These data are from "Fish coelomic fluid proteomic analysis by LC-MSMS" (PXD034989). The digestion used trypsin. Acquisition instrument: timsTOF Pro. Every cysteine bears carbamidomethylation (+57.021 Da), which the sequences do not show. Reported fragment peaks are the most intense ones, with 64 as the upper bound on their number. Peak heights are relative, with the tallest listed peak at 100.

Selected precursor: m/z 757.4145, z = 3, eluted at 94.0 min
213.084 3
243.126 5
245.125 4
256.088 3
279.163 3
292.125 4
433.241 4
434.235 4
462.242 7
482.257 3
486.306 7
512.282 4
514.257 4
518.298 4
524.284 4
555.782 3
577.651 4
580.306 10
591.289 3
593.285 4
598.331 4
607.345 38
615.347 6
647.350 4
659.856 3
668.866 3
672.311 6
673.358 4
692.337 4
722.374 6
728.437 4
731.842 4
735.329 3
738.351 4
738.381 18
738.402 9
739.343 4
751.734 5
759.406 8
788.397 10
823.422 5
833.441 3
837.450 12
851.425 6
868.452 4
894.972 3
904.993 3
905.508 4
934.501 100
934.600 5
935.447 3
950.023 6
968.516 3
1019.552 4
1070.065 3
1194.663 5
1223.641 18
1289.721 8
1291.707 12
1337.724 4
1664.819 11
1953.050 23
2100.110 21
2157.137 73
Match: IGFGSFLEKPFIPVMPTYVK
Confidence: 0.99
Next best: none in contention
PTMs: none | Molecular formula: C112H168N22O26S | Calculated mass: 2269.2221 Da | Error: -0.2 ppm | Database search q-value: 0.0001 | Measured neutral mass: 2269.222 Da | Residues the ladder does not order: G4-S5, F6-E8, P16-K20
Annotated peaks: 486.306 -> int(KPFI) | 518.298 -> int(FLEK) | 591.289 -> b6-18 | 607.345 -> y5 | 659.856 -> b12-18(2+) | 668.866 -> b12(2+) | 738.381 -> y6 | 751.734 -> p-17(3+) | 837.450 -> y7 | 851.425 -> b8 | 904.993 -> y15(2+) | 934.501 -> y8 | 968.516 -> y17-17(2+) | 1070.065 -> y19-18(2+) | 1194.663 -> y10 | 1223.641 -> b11 | 1291.707 -> y11 | 1953.050 -> y17 | 2100.110 -> y18 | 2157.137 -> y19